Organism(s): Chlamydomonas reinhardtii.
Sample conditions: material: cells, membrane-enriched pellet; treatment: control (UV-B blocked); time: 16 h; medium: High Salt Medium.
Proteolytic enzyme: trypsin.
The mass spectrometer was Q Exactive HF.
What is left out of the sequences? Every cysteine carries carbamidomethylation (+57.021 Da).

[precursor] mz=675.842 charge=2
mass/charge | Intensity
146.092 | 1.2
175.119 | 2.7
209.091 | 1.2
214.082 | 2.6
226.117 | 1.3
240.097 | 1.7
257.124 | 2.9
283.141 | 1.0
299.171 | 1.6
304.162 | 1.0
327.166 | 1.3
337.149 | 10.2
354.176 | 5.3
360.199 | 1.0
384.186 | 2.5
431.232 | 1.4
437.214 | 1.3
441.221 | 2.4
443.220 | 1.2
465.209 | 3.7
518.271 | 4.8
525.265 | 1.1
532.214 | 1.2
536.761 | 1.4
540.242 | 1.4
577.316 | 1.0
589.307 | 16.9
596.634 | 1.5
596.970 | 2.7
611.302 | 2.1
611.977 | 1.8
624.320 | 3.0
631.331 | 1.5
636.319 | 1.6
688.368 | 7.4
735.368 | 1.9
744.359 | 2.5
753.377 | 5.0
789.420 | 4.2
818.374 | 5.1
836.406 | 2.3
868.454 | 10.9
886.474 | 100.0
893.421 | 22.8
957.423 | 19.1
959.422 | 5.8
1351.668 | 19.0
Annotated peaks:
y1 +R: 175.119
y4 +AGG: 360.199
y5 +A: 431.232
y6 +S: 518.271
y7 +A: 589.307
y8 +V: 688.368
y9 +T: 789.420
y10 +P: 886.474
b2 +[-17.0265]-QP: 209.091
b3 +Q: 337.149
b4 +Q: 465.209
y10-18: 868.454
b7-18: 744.359
a4: 437.214
int. PQ: 226.117
int. QQ: 257.124
int. QPT: 327.166
int. PQQ: 354.176
Likeliest peptide: [-17.0265]-QPQQPTVASAAGGR
Confidence in the match: secure, 99%
Alternative assignments: none found
Mods: cyclisation to pyroglutamate on the N-terminus
Chemical formula: C56H91N19O20
Intensity explained: 61%
Cleavages seen: 10 of 13
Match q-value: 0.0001
Source protein: ATP-dependent RNA helicase (CHLRE_16g661900v5, A0A2K3CTK9)
Taxon: Chlamydomonas reinhardtii
Measured neutral mass: 1349.669 Da
Order not shown by the fragments: Q1-P2, A11-G13